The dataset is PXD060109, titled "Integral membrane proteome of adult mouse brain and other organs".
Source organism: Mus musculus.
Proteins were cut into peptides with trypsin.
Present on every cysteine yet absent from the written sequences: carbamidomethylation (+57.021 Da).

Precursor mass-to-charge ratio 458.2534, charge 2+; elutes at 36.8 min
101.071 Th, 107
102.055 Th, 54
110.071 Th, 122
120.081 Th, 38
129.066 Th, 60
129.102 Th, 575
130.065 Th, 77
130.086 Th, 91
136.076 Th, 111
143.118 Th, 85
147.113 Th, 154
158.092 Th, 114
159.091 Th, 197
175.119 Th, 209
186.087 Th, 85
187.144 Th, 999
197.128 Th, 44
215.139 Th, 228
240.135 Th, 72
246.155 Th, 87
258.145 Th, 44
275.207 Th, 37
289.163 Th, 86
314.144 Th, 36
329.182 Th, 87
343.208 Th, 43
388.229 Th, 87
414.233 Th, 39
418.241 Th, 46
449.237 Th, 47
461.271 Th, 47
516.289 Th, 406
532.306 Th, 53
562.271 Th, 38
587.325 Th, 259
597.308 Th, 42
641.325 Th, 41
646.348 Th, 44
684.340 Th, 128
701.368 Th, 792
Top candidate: TLNAGAVGGR 0.99
Molecular formula: C37H66N14O13 | Precursor mass error: -1.2 ppm | Intensity explained: 63% | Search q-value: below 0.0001 | Source protein: Protein shisa-6 (Shisa6, Q3UH99) | Residues: 39-48
Assignments: 101.07 (int AG-CO); 129.07 (int AG); 158.09 (y1-NH3); 175.12 (y1); 186.09 (int NA); 187.14 (a2); 197.13 (b2-H2O); 215.14 (b2); 289.16 (y3); 314.14 (int NAGA); 329.18 (b3); 388.23 (y4); 516.29 (y6); 587.33 (y7); 684.34 (y8-NH3); 701.37 (y8)
Likely also present: KGDLQWNAGEKK, 3+, precursor 458.58. Ions: 147.11 (y1); 275.21 (y2); 414.23 (b4); 461.27 (y4); 532.31 (y5); 646.35 (y6)